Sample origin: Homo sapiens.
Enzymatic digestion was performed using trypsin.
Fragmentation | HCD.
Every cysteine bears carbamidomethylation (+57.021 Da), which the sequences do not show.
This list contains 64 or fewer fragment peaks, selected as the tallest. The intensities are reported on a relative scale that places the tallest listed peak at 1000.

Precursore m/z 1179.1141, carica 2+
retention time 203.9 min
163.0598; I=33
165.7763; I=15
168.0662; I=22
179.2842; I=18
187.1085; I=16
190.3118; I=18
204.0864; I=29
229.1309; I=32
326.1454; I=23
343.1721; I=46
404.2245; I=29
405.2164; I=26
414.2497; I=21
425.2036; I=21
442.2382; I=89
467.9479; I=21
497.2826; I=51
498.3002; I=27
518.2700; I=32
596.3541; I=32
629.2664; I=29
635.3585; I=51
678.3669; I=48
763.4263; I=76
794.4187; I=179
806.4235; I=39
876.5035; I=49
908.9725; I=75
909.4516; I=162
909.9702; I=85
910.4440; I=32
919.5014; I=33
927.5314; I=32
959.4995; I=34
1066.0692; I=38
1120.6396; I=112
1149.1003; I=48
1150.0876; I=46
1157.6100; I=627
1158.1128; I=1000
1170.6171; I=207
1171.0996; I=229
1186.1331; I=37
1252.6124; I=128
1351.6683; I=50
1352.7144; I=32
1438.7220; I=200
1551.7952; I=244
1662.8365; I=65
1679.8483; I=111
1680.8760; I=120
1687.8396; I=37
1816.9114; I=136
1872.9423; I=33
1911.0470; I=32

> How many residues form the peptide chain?
Number of residues: 21.

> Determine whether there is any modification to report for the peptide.
Yes. What should be reported: carbamylation on the N-terminus.

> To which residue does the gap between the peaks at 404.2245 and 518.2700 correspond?
Difference 114.0455, in line with asparagine (N) (residue mass 114.0429).

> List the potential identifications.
{"[Carbamyl]-GKNVVHQLSVTLEDLYNGATR": "99%"}

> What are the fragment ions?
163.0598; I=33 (?)
165.7763; I=15 (?)
168.0662; I=22 (?)
179.2842; I=18 (?)
187.1085; I=16 (?)
190.3118; I=18 (?)
204.0864; I=29 (?)
229.1309; I=32 (b2)
326.1454; I=23 (b3-NH3)
343.1721; I=46 (b3)
404.2245; I=29 (y4)
405.2164; I=26 (?)
414.2497; I=21 (?)
425.2036; I=21 (?)
442.2382; I=89 (b4)
467.9479; I=21 (?)
497.2826; I=51 (?)
498.3002; I=27 (?)
518.2700; I=32 (y5)
596.3541; I=32 (?)
629.2664; I=29 (?)
635.3585; I=51 (?)
678.3669; I=48 (b6)
763.4263; I=76 (?)
794.4187; I=179 (y7)
806.4235; I=39 (b7)
876.5035; I=49 (?)
908.9725; I=75 (y16^2+)
909.4516; I=162 (y8)
909.9702; I=85 (?)
910.4440; I=32 (?)
919.5014; I=33 (b8)
927.5314; I=32 (?)
959.4995; I=34 (?)
1066.0692; I=38 (?)
1120.6396; I=112 (?)
1149.1003; I=48 (?)
1150.0876; I=46 (?)
1157.6100; I=627 (?)
1158.1128; I=1000 (?)
1170.6171; I=207 (precursor-NH3^2+)
1171.0996; I=229 (?)
1186.1331; I=37 (?)
1252.6124; I=128 (y11)
1351.6683; I=50 (y12)
1352.7144; I=32 (?)
1438.7220; I=200 (y13)
1551.7952; I=244 (y14)
1662.8365; I=65 (y15-NH3)
1679.8483; I=111 (y15)
1680.8760; I=120 (?)
1687.8396; I=37 (?)
1816.9114; I=136 (y16)
1872.9423; I=33 (?)
1911.0470; I=32 (?)

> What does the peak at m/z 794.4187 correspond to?
At m/z 794.4187 the ion is y7, which denotes the last 7 residues (LYNGATR), charge 1+.

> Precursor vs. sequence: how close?
The calculated m/z comes out at 1179.1140, for an error of +0.1 ppm.

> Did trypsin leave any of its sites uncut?
1: after K2.